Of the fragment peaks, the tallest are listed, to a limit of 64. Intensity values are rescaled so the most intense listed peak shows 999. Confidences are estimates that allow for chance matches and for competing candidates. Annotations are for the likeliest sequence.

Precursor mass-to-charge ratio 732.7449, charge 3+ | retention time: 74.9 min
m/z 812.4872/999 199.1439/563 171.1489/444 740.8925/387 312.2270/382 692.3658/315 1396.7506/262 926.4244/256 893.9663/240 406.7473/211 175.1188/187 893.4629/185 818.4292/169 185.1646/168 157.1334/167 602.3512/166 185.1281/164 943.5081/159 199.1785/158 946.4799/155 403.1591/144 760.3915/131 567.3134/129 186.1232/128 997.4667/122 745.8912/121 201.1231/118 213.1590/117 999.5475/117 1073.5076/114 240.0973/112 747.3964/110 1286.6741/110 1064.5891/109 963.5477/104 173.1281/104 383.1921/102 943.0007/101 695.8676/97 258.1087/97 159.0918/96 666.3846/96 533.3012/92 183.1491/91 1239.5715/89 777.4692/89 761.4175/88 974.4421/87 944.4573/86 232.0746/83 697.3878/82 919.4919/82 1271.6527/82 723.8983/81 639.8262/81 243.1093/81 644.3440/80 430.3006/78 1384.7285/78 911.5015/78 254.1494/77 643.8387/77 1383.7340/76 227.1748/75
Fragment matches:
430.3006 → y(4)
602.3512 → y(6)
812.4872 → y(8)
406.7473 → y(8)^2+
1396.7506 → y(13)
893.4629 → y(17)^2+
943.0007 → y(18)^2+
999.5475 → y(19)^2+
199.1439 → b(2)
312.2270 → b(3)
1271.6527 → b(12)
1384.7285 → b(13)
919.4919 → b(18)^2+
171.1489 → a(2)
383.1921 → internal PLGD
567.3134 → internal PLGDAL
893.9663 → y(17)^2+ 13C
943.5081 → y(18)^2+ 13C
First choice: VVLVGM[+15.9949]GKPEMNIPLGDALVK
Probability: 85%
Alternatives: VVLVGMGKPEM[+15.9949]NIPLGDALVK, 5%
The fragments leave the site open.
Elemental formula: C98H170N24O28S2
Calculated mass: 2195.2058 Da
Precursor mass error: +3.2 ppm
Matched intensity: 44%
Cleavages seen: 9 of 20
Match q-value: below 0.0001
Neutral mass: 2195.213 Da
Order not shown by the fragments: G5-K8, P9-N12, P14-L15, G16-D17, L19-K21

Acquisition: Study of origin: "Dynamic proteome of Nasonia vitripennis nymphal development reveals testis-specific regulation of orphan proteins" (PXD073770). Organism of origin: Nasonia vitripennis. Enzyme used for proteolysis: trypsin. Acquired on Q Exactive HF.